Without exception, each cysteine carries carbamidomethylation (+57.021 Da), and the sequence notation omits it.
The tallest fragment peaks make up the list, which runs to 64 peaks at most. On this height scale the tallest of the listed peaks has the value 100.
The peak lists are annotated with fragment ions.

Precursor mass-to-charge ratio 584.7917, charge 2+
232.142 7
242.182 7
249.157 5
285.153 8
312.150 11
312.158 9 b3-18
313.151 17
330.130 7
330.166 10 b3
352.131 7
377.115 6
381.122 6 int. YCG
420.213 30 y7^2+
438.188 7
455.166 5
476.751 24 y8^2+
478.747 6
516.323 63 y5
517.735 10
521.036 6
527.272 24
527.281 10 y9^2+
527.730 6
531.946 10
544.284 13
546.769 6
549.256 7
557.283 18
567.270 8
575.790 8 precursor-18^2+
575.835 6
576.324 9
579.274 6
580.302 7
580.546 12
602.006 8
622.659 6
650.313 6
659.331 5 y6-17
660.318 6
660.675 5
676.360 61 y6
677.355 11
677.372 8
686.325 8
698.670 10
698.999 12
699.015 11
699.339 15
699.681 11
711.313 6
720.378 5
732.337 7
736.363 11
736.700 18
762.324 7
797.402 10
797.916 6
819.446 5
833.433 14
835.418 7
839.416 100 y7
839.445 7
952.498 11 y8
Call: DTIYCGVGRK, probability 99%
Intensity explained: 42%; Bonds covered: 5 of 9; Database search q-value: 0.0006; From protein: UDP-N-acetyl-D-mannosamine dehydrogenase (NEF87_004315, A0ABY6HWZ4); Residues: 438-447; Order not shown by the fragments: G6-K10

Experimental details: Sample from Candidatus Lokiarchaeum ossiferum. Recorded for this sample: material: formaldehyde-crosslinked cell lysate; treatment: anti-Lokiactin antibody pull-down; extract: immunoprecipitation, on-bead digest. Peptides were produced with trypsin as the protease. The spectra were recorded on timsTOF HT.